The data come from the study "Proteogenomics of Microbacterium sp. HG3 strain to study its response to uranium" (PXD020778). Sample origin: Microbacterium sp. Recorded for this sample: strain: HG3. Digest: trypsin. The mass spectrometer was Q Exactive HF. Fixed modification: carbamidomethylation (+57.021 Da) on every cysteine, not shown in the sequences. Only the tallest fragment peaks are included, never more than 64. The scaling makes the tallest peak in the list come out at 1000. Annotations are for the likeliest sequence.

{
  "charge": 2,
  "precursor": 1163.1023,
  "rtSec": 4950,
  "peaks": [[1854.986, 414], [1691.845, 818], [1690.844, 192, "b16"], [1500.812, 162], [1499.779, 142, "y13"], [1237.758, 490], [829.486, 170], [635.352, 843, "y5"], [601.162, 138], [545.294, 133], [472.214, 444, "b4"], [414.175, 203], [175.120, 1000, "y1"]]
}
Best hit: ARDEGPVTPYPVPVPDFALER
Reliability: 60%
Not ruled out: n/a
Observed mass: 2324.190 Da